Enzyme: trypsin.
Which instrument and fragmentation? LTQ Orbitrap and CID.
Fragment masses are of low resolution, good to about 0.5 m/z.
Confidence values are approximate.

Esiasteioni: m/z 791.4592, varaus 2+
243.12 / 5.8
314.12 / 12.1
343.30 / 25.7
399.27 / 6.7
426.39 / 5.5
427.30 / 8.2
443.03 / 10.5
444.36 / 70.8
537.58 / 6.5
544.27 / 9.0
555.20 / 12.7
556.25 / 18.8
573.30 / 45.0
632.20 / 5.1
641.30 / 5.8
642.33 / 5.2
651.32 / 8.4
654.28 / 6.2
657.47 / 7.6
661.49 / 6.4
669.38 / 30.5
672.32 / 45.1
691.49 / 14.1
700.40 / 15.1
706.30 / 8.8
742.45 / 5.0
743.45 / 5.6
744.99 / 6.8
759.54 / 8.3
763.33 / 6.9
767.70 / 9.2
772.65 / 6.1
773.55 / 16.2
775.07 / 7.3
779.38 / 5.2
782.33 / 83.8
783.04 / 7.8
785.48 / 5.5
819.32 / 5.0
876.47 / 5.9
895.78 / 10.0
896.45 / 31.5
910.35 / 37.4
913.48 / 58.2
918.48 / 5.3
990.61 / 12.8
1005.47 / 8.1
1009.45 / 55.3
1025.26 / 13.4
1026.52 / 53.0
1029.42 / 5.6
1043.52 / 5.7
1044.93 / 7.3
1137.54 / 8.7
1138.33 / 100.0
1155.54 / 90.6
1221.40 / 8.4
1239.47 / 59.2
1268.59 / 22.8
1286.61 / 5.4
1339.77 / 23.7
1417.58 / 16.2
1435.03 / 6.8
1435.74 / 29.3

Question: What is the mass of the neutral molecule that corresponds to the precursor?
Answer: (m/z − 1.00728) × 2 = 1580.904 Da.

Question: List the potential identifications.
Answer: LEAIEIQIVETPVK - 99%

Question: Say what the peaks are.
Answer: {"y3": 343.30, "y4": 444.36, "y5": 573.30, "y6": 672.32, "y7": 785.48, "y8": 913.48, "y9": 1026.52, "y10": 1155.54, "y11": 1268.59, "y12": 1339.77, "b2": 243.12, "b3": 314.12, "b4": 427.30, "b5": 556.25, "b6": 669.38, "b8": 910.35, "b9": 1009.45, "b10": 1138.33, "b11": 1239.47, "b13": 1435.74, "y4-H2O": 426.39, "y5-H2O": 555.20, "y6-H2O": 654.28, "y10-H2O": 1137.54, "y12-H2O++": 661.49, "b6-H2O": 651.32, "b7-H2O": 779.38, "b13-H2O": 1417.58, "a4": 399.27, "a6": 641.30, "precursor-H2O++": 782.33}